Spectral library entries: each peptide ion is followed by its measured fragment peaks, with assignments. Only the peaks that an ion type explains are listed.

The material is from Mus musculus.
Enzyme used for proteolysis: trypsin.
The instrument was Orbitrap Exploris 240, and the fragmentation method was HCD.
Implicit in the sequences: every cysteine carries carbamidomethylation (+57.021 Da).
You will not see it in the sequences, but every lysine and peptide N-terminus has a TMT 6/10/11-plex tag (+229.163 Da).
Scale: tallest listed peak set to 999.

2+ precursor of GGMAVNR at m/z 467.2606
x = 546.290, rel_int = 999, annotation = b_4+ / x = 175.119, rel_int = 540, annotation = y_1+ / x = 645.359, rel_int = 366, annotation = b_5+ / x = 475.253, rel_int = 330, annotation = b_3+ /
x = 272.135, rel_int = 183, annotation = y_2-NH3+ / x = 230.170, rel_int = 177, annotation = whole tag / x = 518.295, rel_int = 154, annotation = a_4+ / x = 458.747, rel_int = 153, annotation = p-NH3++ /
x = 158.092, rel_int = 136, annotation = y_1-NH3+ / x = 112.087, rel_int = 118, annotation = Imm-R-NH3 / x = 617.362, rel_int = 115, annotation = a_5+ / x = 759.408, rel_int = 110, annotation = b_6+ /
x = 344.213, rel_int = 92, annotation = b_2+ / x = 647.330, rel_int = 81, annotation = y_6+ / x = 447.259, rel_int = 70, annotation = a_3+ / x = 289.162, rel_int = 54, annotation = y_2+ /
x = 458.255, rel_int = 51, annotation = p-H2O++ / x = 287.191, rel_int = 39, annotation = b_1+
ID confidence: 99%

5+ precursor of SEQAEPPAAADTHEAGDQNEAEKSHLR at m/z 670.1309
x = 774.382, rel_int = 999, annotation = b_5+ / x = 645.340, rel_int = 914, annotation = b_4+ / x = 574.303, rel_int = 871, annotation = b_3+ / x = 826.071, rel_int = 669, annotation = y_21+++ /
x = 858.422, rel_int = 554, annotation = y_22+++ / x = 842.434, rel_int = 488, annotation = y_13++ / x = 906.954, rel_int = 424, annotation = y_14++ / x = 806.914, rel_int = 366, annotation = y_12++ /
x = 720.891, rel_int = 310, annotation = y_10++ / x = 446.244, rel_int = 283, annotation = b_2+ / x = 175.119, rel_int = 282, annotation = y_1+ / x = 746.392, rel_int = 241, annotation = a_5+ /
x = 110.071, rel_int = 236, annotation = Imm-H / x = 1026.510, rel_int = 231, annotation = y_16++ isotope / x = 793.719, rel_int = 215, annotation = y_20+++ / x = 975.485, rel_int = 203, annotation = y_15++ /
x = 230.169, rel_int = 201, annotation = whole tag / x = 617.345, rel_int = 167, annotation = a_4+ / x = 1026.009, rel_int = 166, annotation = y_16++ / x = 1083.521, rel_int = 156, annotation = y_17++ /
x = 523.250, rel_int = 152, annotation = int. PPAAAD / x = 770.042, rel_int = 145, annotation = y_19+++ / x = 169.097, rel_int = 139, annotation = int. PA / x = 1190.075, rel_int = 128, annotation = y_20++ /
x = 684.341, rel_int = 126, annotation = y_16+++ / x = 650.656, rel_int = 121, annotation = y_15+++ / x = 141.102, rel_int = 117, annotation = int. PA-CO
ID confidence: 99%

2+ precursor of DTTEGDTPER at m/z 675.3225
x = 175.119, rel_int = 999, annotation = y_1+ / x = 230.170, rel_int = 527, annotation = whole tag / x = 848.384, rel_int = 473, annotation = b_6+ / x = 502.261, rel_int = 428, annotation = y_4+ /
x = 345.196, rel_int = 334, annotation = b_1+ / x = 158.092, rel_int = 159, annotation = y_1-NH3+ / x = 1005.453, rel_int = 150, annotation = y_9+ / x = 384.188, rel_int = 115, annotation = y_3-NH3+ /
x = 112.087, rel_int = 114, annotation = Imm-R-NH3 / x = 401.214, rel_int = 112, annotation = y_3+ / x = 1175.520, rel_int = 96, annotation = b_9+ / x = 733.357, rel_int = 92, annotation = b_5+
ID confidence: 99%

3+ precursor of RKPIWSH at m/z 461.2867
x = 110.071, rel_int = 999, annotation = Imm-H / x = 156.076, rel_int = 548, annotation = y_1+ / x = 230.169, rel_int = 253, annotation = whole tag / x = 159.091, rel_int = 171, annotation = Imm-W /
x = 468.823, rel_int = 158, annotation = b_4-NH3++ / x = 243.108, rel_int = 101, annotation = y_2+ / x = 570.376, rel_int = 98, annotation = b_5++ / x = 477.336, rel_int = 89, annotation = b_4++ /
x = 455.612, rel_int = 75, annotation = p-NH3+++ / x = 561.862, rel_int = 68, annotation = b_5-NH3++ / x = 604.886, rel_int = 67, annotation = b_6-H2O++ / x = 225.098, rel_int = 59, annotation = y_2-H2O+
ID confidence: 95%

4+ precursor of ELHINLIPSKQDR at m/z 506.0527
x = 110.071, rel_int = 999, annotation = Imm-H / x = 230.169, rel_int = 425, annotation = whole tag / x = 175.119, rel_int = 283, annotation = y_1+ / x = 480.276, rel_int = 267, annotation = y_6++ /
x = 609.356, rel_int = 170, annotation = b_3+ / x = 418.744, rel_int = 167, annotation = b_5++ / x = 472.298, rel_int = 153, annotation = b_2+ / x = 517.302, rel_int = 101, annotation = y_11+++ /
x = 650.383, rel_int = 94, annotation = y_9++ / x = 305.181, rel_int = 94, annotation = b_3++ / x = 359.213, rel_int = 71, annotation = b_1+
ID confidence: 99%